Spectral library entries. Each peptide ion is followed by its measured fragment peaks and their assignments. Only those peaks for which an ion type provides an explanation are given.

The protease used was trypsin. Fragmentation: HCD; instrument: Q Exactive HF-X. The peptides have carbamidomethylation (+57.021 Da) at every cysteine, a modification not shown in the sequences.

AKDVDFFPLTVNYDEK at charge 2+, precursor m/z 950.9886
1701.811 : 7 = y14
1487.730 : 18 = y12
1372.695 : 18 = y11
1225.625 : 31 = y10
1078.555 : 100 = y9
1061.534 : 6 = y9-NH3
868.415 : 17 = y7
823.410 : 29 = b7
795.417 : 9 = a7
767.367 : 11 = y6
676.338 : 19 = b6
668.297 : 28 = y5
554.251 : 9 = y4
529.272 : 28 = b5
477.202 : 8 = int(DVDF)
414.238 : 15 = b4
391.188 : 9 = y3
386.246 : 8 = a4
315.170 : 27 = b3
297.160 : 8 = b3-H2O
276.159 : 18 = y2
258.148 : 13 = y2-H2O
200.142 : 30 = b2
147.115 : 13 = y1
129.104 : 62 = y1-H2O
120.083 : 6 = F immonium
Estimated confidence: probable, 90%

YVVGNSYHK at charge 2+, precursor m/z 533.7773
903.484 : 15 = y8
804.411 : 72 = y7
705.341 : 33 = y6
284.175 : 14 = y2
263.143 : 40 = b2
235.147 : 100 = a2
147.115 : 36 = y1
136.078 : 71 = Y immonium
130.088 : 16 = y1-NH3
129.104 : 30 = y1-H2O
Estimated confidence: secure, 99%